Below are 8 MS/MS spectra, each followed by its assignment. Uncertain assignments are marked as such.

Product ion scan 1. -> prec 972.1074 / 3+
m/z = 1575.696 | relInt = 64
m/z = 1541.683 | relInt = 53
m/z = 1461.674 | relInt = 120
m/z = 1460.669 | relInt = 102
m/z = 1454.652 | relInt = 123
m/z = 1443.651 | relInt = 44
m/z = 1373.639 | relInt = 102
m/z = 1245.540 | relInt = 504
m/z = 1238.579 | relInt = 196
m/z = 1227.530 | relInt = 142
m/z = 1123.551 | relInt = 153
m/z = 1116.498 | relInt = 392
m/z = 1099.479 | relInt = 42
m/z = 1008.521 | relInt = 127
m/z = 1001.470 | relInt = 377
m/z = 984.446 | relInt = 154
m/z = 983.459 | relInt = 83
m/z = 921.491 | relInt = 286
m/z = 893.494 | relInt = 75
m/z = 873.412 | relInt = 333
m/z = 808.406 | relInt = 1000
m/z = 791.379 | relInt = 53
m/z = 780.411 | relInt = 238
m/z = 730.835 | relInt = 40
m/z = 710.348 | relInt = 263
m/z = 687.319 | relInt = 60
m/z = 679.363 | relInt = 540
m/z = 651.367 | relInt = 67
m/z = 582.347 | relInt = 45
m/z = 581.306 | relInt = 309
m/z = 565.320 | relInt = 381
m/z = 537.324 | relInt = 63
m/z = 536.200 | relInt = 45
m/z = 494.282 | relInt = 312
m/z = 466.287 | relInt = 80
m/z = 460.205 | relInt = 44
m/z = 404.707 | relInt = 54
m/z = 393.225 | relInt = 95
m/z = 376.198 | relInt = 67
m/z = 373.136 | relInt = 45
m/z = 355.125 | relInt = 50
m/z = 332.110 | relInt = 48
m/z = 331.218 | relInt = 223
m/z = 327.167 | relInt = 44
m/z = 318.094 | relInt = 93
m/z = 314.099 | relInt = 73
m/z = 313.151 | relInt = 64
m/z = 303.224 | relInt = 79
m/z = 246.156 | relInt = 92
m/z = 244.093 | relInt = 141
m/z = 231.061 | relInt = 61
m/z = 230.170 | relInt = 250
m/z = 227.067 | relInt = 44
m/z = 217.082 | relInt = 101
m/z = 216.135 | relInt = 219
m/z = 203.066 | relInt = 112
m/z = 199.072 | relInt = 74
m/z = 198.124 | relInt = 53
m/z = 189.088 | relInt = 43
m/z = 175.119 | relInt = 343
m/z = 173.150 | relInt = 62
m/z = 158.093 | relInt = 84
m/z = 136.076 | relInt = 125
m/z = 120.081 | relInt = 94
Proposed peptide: TYANELSDDTDSK(tmt)EDQYESTFAR [very likely, 90%]
Modified residues: a TMT 6/10/11-plex tag on K13; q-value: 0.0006; Protein's organism: Drosophila melanogaster; Residues whose order the peaks leave open: T1-K13, S19-T20
Fragment matches: 120.08 -> imm. F; 136.08 -> imm. Y; 158.09 -> y1-NH3+; 175.12 -> y1+; 230.17 -> whole tag; 246.16 -> y2+; 314.10 -> int DDT-H2O; 318.09 -> int SDD; 332.11 -> int DDT; 355.13 -> int EDQ-H2O; 373.14 -> int EDQ; 376.20 -> y3-NH3+; 393.23 -> y3+; 536.20 -> int EDQY; 581.31 -> y5+; 710.35 -> y6+; 873.41 -> y7+; 983.46 -> y8-H2O+; 984.45 -> y8-NH3+; 1001.47 -> y8+; 1099.48 -> y9-NH3+; 1116.50 -> y9+; 1227.53 -> y10-H2O+; 1245.54 -> y10+

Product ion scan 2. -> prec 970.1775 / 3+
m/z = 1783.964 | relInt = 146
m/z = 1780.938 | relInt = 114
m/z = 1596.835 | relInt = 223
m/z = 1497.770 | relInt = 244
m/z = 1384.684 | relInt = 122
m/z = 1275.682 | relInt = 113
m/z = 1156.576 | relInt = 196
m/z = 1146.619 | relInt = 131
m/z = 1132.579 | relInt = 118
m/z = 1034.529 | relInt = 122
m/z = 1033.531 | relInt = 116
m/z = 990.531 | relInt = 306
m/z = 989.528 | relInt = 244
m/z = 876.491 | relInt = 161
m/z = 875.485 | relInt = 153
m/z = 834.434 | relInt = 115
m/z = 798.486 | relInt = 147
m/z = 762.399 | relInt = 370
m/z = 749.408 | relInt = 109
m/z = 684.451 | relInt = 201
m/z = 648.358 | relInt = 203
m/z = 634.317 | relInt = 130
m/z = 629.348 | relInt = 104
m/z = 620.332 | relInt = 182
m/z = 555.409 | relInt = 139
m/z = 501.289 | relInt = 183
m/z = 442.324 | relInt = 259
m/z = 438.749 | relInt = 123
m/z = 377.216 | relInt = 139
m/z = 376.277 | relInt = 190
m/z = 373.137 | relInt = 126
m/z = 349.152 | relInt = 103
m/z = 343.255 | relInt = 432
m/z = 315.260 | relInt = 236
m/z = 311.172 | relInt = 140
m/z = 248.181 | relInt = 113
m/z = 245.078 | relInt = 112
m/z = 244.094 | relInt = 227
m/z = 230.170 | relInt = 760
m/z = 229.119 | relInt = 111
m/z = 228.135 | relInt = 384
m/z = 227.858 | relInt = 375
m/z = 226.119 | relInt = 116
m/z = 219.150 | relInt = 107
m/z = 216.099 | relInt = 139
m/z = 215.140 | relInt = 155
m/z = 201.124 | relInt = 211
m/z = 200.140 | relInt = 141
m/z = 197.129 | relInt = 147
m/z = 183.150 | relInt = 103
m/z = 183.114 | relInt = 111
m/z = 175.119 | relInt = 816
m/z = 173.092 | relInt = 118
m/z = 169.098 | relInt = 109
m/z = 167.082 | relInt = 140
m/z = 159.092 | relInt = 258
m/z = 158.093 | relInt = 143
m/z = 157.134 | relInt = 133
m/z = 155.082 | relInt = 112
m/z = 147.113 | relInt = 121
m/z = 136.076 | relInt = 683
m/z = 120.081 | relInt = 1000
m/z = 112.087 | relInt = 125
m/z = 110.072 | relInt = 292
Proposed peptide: (tmt)-SPSFNLNITALNEELAQTVQETTR via the M+3 peak [very likely, 90%]
Modified residues: a TMT 6/10/11-plex tag on the N-terminus; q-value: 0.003; Protein's organism: Drosophila melanogaster; Residues whose order the peaks leave open: S1-S3, I8-E14, A16-Q17, T18-V19, Q20-E21
Fragment matches: 112.09 -> imm. R-NH3; 120.08 -> imm. F; 158.09 -> y1-NH3+; 175.12 -> y1+; 230.17 -> whole tag; 349.15 -> int SFN; 373.14 -> int NEE; 377.22 -> y3+; 501.29 -> b3+; 634.32 -> y5+; 648.36 -> b4+; 762.40 -> b5+; 834.43 -> y7+; 875.49 -> b6+; 876.49 -> b6+ iso1; 989.53 -> b7+; 990.53 -> b7+ iso1; 1033.53 -> y9+; 1034.53 -> y9+ iso1; 1146.62 -> y10+

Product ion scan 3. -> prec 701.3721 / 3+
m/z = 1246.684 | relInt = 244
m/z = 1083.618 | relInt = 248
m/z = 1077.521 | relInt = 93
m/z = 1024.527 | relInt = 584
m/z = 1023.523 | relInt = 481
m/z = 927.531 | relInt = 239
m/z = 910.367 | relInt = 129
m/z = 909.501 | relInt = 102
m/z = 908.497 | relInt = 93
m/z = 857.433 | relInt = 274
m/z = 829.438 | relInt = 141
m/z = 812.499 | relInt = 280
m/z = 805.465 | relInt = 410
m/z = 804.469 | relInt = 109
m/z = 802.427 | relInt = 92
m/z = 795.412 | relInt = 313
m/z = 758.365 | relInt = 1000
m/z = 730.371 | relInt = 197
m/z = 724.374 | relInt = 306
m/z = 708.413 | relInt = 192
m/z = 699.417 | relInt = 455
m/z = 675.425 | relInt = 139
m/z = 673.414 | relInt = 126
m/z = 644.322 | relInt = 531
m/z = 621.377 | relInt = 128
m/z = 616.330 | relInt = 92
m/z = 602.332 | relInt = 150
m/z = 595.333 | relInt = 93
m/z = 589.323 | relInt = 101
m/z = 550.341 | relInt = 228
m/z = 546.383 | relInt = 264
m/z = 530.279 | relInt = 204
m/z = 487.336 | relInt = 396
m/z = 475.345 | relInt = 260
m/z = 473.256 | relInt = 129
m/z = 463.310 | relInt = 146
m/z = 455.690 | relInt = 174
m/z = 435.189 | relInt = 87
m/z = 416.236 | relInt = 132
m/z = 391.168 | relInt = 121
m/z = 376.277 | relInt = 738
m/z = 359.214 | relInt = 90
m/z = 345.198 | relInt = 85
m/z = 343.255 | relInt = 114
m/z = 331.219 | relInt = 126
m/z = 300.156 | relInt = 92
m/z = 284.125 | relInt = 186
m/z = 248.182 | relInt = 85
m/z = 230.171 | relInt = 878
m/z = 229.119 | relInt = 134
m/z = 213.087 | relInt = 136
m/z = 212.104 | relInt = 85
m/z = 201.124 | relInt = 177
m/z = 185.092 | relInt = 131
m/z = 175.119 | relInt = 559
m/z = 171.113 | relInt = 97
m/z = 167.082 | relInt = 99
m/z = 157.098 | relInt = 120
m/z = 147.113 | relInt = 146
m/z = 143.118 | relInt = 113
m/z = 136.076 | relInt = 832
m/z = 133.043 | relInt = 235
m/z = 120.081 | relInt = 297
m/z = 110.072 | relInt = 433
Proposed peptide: (tmt)-TYTEALDIC(cam)PSASSK(tmt) via the M+1 peak [near certain, 99%]
Modified residues: a TMT 6/10/11-plex tag on the N-terminus, carbamidomethylation on C9 and a TMT 6/10/11-plex tag on K15; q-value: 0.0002; Protein's organism: Drosophila melanogaster; Residues whose order the peaks leave open: Y2-T3, I8-C9
Fragment matches: 133.04 -> imm. C(cam); 136.08 -> imm. Y; 230.17 -> whole tag; 300.16 -> int ALD; 331.22 -> b1+; 376.28 -> y1+; 463.31 -> y2+; 550.34 -> y3+; 595.33 -> b3+; 621.38 -> y4+; 708.41 -> y5+; 724.37 -> b4+; 795.41 -> b5+; 805.47 -> y6+; 908.50 -> b6+; 909.50 -> b6+ iso1; 1023.52 -> b7+; 1024.53 -> b7+ iso1

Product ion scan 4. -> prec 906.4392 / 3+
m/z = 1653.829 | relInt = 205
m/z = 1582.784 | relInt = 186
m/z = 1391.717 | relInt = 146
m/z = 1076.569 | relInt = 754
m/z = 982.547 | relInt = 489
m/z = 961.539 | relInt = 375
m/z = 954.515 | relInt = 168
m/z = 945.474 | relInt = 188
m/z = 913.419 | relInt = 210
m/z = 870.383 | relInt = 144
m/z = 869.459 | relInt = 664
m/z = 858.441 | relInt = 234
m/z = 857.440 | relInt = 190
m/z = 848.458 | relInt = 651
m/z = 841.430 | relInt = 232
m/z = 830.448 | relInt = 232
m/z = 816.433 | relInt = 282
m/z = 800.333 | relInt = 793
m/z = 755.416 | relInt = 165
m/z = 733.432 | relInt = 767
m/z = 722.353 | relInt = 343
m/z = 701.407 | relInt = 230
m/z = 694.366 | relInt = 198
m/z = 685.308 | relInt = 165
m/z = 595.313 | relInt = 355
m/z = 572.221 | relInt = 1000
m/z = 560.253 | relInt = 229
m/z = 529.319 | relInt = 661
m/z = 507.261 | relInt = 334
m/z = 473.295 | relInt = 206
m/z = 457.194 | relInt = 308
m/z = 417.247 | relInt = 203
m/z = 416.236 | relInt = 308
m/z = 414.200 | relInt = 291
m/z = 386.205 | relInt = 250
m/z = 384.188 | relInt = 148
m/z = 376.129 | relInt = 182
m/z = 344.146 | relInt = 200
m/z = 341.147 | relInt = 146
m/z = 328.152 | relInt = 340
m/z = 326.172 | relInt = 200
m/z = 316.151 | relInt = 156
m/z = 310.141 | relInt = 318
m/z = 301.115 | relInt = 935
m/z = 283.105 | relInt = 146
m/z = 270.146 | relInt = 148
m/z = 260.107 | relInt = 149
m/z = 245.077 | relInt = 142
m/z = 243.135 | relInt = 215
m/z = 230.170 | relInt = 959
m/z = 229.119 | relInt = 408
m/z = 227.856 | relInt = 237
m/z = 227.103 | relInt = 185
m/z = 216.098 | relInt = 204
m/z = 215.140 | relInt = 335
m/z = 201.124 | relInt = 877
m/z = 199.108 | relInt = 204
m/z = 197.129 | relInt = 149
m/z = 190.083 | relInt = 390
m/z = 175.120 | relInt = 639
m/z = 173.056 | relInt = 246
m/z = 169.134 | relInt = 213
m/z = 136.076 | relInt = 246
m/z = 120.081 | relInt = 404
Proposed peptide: DGQLPTEEDIDLSDIDLDK(tmt)DEL [very likely, 90%]
Modified residues: a TMT 6/10/11-plex tag on K19; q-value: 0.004; Protein's organism: Drosophila melanogaster; Residues whose order the peaks leave open: D1-G2, P5-E8, D9-L12, S13-I15, K19-L22
Fragment matches: 173.06 -> b2+; 230.17 -> whole tag; 243.14 -> y2-H2O+; 283.11 -> b3-H2O+; 301.12 -> b3+; 310.14 -> int PTE-H2O; 316.15 -> int DLS; 328.15 -> int PTE; 344.15 -> int DID; 386.21 -> a4+; 414.20 -> b4+; 457.19 -> int PTEE; 572.22 -> int PTEED; 685.31 -> int PTEEDI; 701.41 -> int DLDK(tmt); 733.43 -> y4+; 830.45 -> y5-H2O+; 848.46 -> y5+; 858.44 -> y13-NH3++; 870.38 -> b8+; 961.54 -> y6+; 1076.57 -> y7+; 1391.72 -> y10+

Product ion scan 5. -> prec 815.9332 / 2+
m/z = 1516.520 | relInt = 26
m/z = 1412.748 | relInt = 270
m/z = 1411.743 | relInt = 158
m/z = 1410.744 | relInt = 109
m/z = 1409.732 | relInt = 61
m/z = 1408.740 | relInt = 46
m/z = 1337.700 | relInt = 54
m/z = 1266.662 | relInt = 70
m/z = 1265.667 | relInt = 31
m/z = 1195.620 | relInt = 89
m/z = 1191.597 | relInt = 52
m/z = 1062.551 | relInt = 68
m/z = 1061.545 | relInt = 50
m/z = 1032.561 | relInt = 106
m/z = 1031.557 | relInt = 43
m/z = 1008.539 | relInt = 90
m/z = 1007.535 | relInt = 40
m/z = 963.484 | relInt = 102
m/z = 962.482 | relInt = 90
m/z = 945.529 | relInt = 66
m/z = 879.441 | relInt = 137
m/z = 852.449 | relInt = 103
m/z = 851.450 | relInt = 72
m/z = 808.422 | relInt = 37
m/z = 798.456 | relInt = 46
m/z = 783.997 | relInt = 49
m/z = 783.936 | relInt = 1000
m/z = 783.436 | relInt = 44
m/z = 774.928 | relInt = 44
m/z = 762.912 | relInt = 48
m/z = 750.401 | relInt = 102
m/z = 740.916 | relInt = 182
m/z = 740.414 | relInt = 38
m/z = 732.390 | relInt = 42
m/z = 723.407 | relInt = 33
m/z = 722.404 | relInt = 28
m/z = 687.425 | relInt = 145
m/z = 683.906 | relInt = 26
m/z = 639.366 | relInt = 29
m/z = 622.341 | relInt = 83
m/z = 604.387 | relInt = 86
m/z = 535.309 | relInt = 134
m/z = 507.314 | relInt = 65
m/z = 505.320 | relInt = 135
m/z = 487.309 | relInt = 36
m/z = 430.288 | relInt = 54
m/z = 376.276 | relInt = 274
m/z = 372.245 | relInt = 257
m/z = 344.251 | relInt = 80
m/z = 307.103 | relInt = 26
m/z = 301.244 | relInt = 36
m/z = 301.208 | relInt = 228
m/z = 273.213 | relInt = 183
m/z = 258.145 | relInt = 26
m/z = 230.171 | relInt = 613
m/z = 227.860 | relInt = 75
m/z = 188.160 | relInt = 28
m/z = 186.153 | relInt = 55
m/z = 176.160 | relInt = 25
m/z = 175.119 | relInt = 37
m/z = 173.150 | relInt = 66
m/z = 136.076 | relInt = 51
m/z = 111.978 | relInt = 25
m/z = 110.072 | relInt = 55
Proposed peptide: (tmt)-AAYSQEM(ox)VEK(tmt) via the M+1 peak [near certain, 99%]
Modified residues: a TMT 6/10/11-plex tag on the N-terminus, oxidation on M7 and a TMT 6/10/11-plex tag on K10; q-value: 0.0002; Protein's organism: Drosophila melanogaster; Residues whose order the peaks leave open: none
Fragment matches: 136.08 -> imm. Y; 230.17 -> whole tag; 273.21 -> a1+; 301.21 -> b1+; 344.25 -> a2+; 372.25 -> b2+; 376.28 -> y1+; 487.31 -> y2-H2O+; 505.32 -> y2+; 507.31 -> a3+; 535.31 -> b3+; 604.39 -> y3+; 622.34 -> b4+; 687.43 -> y4-CH4SO+; 722.40 -> a5+; 723.41 -> a5+ iso1; 732.39 -> b5-H2O+; 750.40 -> b5+; 783.44 -> parent-CH4SO++; 783.94 -> parent-CH4SO++ iso1; 851.45 -> a6+; 852.45 -> a6+ iso1; 879.44 -> b6+; 962.48 -> b7-CH4SO+; 963.48 -> b7-CH4SO+ iso1; 1031.56 -> y7-CH4SO+; 1032.56 -> y7-CH4SO+ iso1; 1061.55 -> b8-CH4SO+; 1062.55 -> b8-CH4SO+ iso1; 1265.67 -> y9-CH4SO+; 1266.66 -> y9-CH4SO+ iso1

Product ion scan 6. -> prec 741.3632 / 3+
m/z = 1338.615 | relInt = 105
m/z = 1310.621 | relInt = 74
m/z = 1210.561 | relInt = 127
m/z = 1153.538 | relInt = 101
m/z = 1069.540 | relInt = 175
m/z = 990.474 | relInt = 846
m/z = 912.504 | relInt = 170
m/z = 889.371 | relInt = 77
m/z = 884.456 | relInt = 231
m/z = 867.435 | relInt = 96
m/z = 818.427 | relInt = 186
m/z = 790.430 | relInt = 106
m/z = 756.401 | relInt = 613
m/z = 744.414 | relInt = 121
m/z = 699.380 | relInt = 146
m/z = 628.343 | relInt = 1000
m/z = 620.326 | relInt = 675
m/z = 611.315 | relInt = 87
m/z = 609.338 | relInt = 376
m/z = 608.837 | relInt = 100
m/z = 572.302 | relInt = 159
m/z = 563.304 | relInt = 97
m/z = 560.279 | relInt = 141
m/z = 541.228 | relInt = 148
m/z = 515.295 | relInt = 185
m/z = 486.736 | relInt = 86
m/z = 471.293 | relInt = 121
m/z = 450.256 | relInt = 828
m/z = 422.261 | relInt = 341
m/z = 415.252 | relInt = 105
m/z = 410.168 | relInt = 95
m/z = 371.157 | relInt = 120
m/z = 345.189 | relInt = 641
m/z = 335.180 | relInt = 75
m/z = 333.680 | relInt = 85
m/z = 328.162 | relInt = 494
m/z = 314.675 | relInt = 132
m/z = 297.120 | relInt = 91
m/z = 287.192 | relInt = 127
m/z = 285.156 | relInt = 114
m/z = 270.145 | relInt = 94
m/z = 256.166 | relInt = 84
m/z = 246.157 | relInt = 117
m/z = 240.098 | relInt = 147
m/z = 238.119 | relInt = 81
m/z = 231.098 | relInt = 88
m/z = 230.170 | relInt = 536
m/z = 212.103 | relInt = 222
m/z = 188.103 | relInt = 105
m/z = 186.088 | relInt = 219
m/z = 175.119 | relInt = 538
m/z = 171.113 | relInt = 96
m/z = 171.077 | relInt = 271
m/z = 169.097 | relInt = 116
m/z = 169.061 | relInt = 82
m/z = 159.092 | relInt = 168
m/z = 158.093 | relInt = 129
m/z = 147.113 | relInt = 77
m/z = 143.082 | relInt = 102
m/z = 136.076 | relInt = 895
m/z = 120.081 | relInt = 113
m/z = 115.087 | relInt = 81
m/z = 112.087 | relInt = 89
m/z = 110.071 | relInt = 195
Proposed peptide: (tmt)-GYP(ox)GPTGDYGQQGAP(ox)GLP(ox)GR [likely, 75%]
Fragment matches: 112.09 -> imm. R-NH3; 136.08 -> imm. Y; 143.08 -> int P(ox)G-CO; 158.09 -> y1-NH3+; 171.08 -> int P(ox)G; 171.11 -> int GL; 175.12 -> y1+; 186.09 -> int GQ; 230.17 -> whole tag; 287.19 -> b1+; 314.68 -> y6++; 328.16 -> y3-NH3+; 345.19 -> y3+; 371.16 -> int PTGD; 422.26 -> a2+; 450.26 -> b2+; 515.30 -> y5+; 541.23 -> int P(ox)GPTGD; 563.30 -> b3+; 611.32 -> y6-NH3+; 620.33 -> b4+; 628.34 -> y6+; 699.38 -> y7+; 756.40 -> y8+; 790.43 -> a6+; 818.43 -> b6+; 867.44 -> y9-NH3+; 884.46 -> y9+; 990.47 -> b8+; 1069.54 -> y11+; 1153.54 -> b9+; 1210.56 -> b10+; 1310.62 -> a11+; 1338.62 -> b11+

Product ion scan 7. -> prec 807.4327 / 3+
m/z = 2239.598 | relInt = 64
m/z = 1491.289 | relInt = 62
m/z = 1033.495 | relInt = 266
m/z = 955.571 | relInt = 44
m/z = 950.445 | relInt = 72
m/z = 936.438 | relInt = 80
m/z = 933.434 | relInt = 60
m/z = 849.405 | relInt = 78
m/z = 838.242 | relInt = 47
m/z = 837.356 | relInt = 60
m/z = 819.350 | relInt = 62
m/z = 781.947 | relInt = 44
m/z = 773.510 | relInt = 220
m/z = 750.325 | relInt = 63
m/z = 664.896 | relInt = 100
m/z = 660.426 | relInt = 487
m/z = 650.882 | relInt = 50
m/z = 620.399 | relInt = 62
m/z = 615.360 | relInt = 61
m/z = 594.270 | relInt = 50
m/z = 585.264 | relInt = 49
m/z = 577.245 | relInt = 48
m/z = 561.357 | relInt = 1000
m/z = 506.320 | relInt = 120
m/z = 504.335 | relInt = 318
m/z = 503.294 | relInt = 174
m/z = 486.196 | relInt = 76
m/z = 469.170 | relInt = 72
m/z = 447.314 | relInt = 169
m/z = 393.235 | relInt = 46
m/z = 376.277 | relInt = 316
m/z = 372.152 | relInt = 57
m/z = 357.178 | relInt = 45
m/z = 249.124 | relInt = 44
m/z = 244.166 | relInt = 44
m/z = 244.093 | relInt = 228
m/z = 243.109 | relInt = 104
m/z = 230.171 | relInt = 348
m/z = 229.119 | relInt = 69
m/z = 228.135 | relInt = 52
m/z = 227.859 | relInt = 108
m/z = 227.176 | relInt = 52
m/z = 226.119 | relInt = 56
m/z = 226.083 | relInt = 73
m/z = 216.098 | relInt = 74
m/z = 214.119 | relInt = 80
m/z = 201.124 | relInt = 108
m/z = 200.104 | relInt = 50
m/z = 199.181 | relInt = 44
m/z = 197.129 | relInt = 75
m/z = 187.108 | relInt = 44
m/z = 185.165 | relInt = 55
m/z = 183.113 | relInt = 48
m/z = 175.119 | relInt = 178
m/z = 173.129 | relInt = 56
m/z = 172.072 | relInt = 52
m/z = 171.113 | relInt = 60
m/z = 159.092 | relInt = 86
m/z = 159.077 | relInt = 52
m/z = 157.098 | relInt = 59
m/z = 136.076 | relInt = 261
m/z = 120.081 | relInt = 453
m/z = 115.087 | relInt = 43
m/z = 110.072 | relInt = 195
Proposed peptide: LC(cam)GSGFQSIVNGAQDILVGGAK(tmt) [very likely, 90%]
Modified residues: carbamidomethylation on C2 and a TMT 6/10/11-plex tag on K22; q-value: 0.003; Protein's organism: Drosophila melanogaster; Residues whose order the peaks leave open: L1-Q7, V10-I16
Fragment matches: 120.08 -> imm. F; 157.10 -> int VG; 172.07 -> int NG; 173.13 -> int SI-CO; 183.11 -> int SI-H2O; 199.18 -> int IL-CO; 200.10 -> int AQ; 201.12 -> int SI; 214.12 -> int VN; 216.10 -> int QS; 227.18 -> int IL; 229.12 -> int DI; 230.17 -> whole tag; 243.11 -> int NGA; 244.09 -> int QD; 357.18 -> int QDI; 372.15 -> int GAQD; 376.28 -> y1+; 447.31 -> y2+; 504.34 -> y3+; 561.36 -> y4+; 660.43 -> y5+; 750.33 -> b7+; 773.51 -> y6+; 819.35 -> b8-H2O+; 837.36 -> b8+; 950.45 -> b9+

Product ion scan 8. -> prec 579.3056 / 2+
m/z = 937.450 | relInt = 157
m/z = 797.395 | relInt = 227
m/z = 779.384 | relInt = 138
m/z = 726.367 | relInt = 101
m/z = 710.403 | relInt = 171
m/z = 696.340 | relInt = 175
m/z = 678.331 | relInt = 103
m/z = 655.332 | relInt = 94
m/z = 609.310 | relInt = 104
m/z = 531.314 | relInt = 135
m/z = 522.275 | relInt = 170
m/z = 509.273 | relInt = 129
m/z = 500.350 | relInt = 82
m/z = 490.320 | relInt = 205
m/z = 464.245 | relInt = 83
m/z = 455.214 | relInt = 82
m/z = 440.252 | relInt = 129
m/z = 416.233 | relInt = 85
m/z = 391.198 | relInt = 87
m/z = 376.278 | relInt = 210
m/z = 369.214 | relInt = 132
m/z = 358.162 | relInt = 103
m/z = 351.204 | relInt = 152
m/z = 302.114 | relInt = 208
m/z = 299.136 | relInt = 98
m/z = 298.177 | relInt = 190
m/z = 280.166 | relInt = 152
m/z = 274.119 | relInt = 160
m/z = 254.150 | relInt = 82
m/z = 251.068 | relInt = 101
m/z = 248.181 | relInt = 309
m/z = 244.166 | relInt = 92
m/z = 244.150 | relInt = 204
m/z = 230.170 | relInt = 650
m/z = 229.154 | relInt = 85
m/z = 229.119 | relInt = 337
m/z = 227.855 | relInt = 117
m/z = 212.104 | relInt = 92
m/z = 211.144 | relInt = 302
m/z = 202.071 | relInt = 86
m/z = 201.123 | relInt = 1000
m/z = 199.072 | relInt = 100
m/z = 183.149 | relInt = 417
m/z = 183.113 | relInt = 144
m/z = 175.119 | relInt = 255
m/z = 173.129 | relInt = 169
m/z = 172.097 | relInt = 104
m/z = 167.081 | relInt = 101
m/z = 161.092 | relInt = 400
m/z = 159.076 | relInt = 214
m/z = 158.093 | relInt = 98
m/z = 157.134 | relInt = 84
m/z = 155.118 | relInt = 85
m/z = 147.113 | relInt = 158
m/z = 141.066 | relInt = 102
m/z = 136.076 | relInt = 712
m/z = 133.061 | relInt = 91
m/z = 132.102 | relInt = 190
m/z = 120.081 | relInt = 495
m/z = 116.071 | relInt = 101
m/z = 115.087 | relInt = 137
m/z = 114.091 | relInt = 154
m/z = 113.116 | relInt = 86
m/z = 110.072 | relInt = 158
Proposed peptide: DLEPISAASLAA [very likely, 90%]
Modified residues: none; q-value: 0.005; Protein's organism: Drosophila melanogaster; Residues whose order the peaks leave open: D1-L2, I5-S6, A8-L10
Fragment matches: 161.09 -> y2+; 201.12 -> a2+; 229.12 -> b2+; 280.17 -> int PIS-H2O; 298.18 -> int PIS; 358.16 -> b3+; 369.21 -> int PISA; 440.25 -> int PISAA; 455.21 -> b4+; 655.33 -> b6+; 726.37 -> b7+

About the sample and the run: The specimen is from Drosophila melanogaster. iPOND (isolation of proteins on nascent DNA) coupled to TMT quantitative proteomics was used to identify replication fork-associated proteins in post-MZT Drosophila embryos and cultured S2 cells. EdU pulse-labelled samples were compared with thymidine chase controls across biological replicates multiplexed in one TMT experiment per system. Proteolytic enzyme: trypsin. Fragmented using HCD.